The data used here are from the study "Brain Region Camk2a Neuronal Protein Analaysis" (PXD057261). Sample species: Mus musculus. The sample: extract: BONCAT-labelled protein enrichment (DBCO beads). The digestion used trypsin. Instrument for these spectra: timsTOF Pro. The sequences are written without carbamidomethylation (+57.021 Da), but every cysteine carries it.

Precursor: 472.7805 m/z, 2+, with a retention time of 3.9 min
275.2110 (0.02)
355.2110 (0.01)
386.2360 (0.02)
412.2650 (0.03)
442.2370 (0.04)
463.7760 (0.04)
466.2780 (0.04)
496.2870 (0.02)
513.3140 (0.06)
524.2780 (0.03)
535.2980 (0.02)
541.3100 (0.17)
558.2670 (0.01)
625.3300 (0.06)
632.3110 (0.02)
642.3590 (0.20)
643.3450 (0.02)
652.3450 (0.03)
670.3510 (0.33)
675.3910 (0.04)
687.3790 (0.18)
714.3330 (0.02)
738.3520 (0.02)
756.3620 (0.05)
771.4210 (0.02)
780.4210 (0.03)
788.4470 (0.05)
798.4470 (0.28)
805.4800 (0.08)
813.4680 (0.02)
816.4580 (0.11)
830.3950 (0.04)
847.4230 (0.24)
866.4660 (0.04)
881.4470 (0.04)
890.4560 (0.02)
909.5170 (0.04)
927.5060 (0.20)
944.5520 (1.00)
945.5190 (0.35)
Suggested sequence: RIAAEEKK (confidence 99%)
Calculated monoisotopic mass: 943.5451 Da
Precursor mass error: +1.4 ppm
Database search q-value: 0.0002
Taxon: Mus musculus
Fragment assignments: 275.21 -> y2, 386.24 -> y3-H2O, 412.27 -> b4, 463.78 -> precursor-H2O++, 513.31 -> a5, 524.28 -> b5-NH3, 541.31 -> b5, 642.36 -> a6, 652.35 -> b6-H2O, 670.35 -> b6, 771.42 -> y7-NH3, 788.45 -> y7, 798.45 -> b7, 944.55 -> precursor